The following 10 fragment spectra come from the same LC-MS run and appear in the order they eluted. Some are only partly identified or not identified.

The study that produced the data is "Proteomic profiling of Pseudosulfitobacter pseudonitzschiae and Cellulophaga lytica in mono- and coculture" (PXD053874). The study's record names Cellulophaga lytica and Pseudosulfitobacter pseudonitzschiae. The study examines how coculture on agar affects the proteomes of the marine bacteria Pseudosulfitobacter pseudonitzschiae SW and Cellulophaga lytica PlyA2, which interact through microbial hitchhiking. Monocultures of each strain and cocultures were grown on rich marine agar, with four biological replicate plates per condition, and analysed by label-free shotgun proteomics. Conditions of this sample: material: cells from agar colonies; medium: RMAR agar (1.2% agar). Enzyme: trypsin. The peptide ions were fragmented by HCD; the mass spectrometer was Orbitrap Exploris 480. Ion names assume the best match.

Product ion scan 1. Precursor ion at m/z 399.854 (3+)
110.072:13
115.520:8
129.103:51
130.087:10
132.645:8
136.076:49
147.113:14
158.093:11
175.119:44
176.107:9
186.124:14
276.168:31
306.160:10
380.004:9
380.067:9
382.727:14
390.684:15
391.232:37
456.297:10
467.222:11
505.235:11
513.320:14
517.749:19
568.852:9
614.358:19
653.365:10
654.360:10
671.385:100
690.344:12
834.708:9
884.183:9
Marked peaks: 136.076: imm. Y | 158.093: y1-NH3 | 175.119: y1 | 276.168: y2 | 467.222: y8 2+ | 505.235: y4 | 517.749: y9 2+ | 690.344: y6
Peptide: YTDQGKNDTR
Chance of being right: 0.90

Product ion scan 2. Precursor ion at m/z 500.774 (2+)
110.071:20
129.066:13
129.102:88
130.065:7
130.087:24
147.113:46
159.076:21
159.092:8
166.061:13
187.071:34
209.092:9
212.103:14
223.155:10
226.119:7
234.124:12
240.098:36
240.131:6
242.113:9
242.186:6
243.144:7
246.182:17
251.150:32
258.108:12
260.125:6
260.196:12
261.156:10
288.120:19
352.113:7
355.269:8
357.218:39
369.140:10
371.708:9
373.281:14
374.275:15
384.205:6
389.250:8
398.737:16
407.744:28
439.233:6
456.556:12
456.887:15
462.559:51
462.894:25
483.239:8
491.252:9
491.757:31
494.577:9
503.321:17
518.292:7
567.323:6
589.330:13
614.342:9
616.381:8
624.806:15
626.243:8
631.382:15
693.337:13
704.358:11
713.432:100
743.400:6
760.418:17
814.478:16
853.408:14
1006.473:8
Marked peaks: 129.102: y1-H2O | 130.087: y1-NH3 | 147.113: y1 | 159.076: a2 | 187.071: b2 | 260.125: a3 | 288.120: b3 | 357.218: y7 2+ | 398.737: y8-H2O 2+ | 407.744: y8 2+ | 439.233: PNGGI internal | 567.323: PNGGIK internal | 616.381: y6 | 713.432: y7 | 814.478: y8
Peptide: DATPNGGIKK
Chance of being right: 0.60

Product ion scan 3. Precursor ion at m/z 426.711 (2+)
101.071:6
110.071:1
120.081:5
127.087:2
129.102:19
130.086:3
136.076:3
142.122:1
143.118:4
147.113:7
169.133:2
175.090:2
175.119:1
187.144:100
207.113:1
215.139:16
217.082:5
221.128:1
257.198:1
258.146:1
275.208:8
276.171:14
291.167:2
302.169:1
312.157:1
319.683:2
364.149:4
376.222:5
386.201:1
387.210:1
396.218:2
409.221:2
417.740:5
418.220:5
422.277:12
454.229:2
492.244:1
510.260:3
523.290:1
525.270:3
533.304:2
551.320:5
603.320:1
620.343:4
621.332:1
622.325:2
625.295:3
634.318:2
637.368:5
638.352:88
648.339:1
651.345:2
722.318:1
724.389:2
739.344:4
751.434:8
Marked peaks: no assignments
Peptide: none found
Several fragments fit a peptide of similar m/z: TLSEFKK (2+), giving 147.113: y1 | 215.139: b2 | 275.208: y2 | 302.169: b3 | 422.277: y3 | 551.320: y4 | 638.352: y5 | 751.434: y6

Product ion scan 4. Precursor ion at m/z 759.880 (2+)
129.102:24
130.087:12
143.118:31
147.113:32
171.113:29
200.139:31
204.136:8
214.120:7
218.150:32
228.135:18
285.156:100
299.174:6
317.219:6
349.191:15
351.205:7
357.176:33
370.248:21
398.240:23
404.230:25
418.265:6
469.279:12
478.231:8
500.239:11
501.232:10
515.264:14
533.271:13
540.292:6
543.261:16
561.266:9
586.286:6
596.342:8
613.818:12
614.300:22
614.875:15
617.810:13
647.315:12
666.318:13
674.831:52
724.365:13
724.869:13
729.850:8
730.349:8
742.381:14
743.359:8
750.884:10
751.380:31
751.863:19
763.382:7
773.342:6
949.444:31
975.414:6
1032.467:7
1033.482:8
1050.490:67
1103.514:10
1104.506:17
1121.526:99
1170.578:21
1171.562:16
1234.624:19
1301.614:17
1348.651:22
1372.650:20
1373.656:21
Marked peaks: no assignments
Peptide: unknown

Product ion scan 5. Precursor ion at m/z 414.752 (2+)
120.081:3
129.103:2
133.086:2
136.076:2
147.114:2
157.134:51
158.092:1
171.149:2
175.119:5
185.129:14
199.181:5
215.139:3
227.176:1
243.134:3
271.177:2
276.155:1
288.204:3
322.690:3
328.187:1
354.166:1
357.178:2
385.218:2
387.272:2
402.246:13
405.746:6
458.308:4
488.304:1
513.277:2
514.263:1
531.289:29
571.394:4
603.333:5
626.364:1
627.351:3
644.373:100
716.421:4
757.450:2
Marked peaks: 157.134: a2 | 158.092: y1-NH3 | 175.119: y1 | 185.129: b2 | 199.181: IL-CO internal | 215.139: LE-CO internal | 227.176: IL internal | 243.134: LE internal | 271.177: y2-NH3 | 288.204: y2 | 322.690: y5 2+ | 357.178: LEN internal | 385.218: y3-NH3 | 402.246: y3 | 405.746: prec-H2O 2+ | 513.277: y4-H2O | 514.263: y4-NH3 | 531.289: y4 | 626.364: y5-H2O | 627.351: y5-NH3 | 644.373: y5
Peptide: AILENIR
Chance of being right: 0.95

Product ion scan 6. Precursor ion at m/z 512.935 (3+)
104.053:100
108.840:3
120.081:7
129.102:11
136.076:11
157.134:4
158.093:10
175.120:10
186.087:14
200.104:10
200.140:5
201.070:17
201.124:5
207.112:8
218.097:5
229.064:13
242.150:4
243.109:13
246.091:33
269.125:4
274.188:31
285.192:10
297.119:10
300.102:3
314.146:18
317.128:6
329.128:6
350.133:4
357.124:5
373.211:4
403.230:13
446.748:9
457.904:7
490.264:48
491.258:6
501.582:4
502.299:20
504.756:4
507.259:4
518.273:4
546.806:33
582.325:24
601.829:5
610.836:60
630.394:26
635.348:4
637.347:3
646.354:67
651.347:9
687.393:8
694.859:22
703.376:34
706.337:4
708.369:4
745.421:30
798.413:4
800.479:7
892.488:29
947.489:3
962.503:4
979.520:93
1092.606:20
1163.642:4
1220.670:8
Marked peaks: 104.053: imm. M | 120.081: imm. F | 158.093: y1-NH3 | 175.120: y1 | 218.097: a2 | 229.064: b2-NH3 | 246.091: b2 | 300.102: b3-NH3 | 317.128: b3 | 507.259: prec-NH3 3+ | 601.829: y10-H2O 2+ | 610.836: y10 2+ | 637.347: y11-H2O 2+ | 646.354: y11 2+ | 694.859: y12-NH3 2+ | 703.376: y12 2+ | 1220.670: y10
Peptide: MNAVEIKDNSFLR
Chance of being right: 0.60

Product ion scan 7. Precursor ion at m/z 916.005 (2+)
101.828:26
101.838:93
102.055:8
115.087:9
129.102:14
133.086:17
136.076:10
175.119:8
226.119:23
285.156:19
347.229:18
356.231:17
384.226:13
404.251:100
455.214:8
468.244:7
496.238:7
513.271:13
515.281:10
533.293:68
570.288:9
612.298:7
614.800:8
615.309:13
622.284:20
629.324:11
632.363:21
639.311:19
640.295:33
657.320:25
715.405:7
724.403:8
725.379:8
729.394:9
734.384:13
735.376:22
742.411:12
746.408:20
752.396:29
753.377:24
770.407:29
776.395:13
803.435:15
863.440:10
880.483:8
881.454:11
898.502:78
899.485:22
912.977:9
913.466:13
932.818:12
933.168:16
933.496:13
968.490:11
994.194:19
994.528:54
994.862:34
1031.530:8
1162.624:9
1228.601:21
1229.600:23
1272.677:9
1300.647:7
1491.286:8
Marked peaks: no assignments
Peptide: no peptide assigned

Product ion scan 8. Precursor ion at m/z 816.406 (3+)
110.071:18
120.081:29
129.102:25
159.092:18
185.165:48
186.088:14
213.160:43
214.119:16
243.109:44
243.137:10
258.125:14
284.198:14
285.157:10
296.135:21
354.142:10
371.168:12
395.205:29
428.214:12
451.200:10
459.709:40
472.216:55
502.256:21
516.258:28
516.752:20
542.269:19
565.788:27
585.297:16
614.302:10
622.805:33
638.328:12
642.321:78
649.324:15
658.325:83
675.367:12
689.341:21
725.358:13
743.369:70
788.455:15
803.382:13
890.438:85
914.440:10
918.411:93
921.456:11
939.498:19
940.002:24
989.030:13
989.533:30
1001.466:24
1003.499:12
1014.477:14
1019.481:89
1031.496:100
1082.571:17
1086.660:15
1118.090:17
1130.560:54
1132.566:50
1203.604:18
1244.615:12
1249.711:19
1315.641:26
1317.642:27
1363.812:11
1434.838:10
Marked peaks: no assignments
Peptide: no reliable match

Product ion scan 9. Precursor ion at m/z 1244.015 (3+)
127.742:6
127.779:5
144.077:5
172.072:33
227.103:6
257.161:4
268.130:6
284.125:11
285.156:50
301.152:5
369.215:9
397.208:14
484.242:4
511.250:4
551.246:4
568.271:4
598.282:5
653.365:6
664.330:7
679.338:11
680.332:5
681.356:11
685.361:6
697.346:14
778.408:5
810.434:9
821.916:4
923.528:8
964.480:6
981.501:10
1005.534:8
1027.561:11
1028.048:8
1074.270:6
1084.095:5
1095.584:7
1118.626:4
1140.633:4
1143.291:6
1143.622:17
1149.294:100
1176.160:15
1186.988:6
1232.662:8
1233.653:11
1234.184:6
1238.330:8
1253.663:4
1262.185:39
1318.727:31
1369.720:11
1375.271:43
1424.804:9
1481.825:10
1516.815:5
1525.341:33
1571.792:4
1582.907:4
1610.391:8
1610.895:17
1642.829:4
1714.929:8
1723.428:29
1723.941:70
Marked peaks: no assignments
Peptide: no peptide assigned

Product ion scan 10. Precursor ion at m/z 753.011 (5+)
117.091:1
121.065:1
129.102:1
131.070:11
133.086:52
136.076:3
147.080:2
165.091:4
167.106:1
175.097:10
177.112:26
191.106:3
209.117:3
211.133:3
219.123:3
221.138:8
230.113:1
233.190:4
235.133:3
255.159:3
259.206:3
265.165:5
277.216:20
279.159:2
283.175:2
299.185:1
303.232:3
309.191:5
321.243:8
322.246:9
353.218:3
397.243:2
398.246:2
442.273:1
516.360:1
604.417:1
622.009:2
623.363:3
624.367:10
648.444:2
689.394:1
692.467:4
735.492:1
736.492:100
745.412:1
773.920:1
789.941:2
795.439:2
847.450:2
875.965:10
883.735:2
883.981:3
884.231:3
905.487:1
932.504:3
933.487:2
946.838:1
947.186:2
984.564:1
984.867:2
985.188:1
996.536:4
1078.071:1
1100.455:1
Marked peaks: no assignments
Peptide: unidentified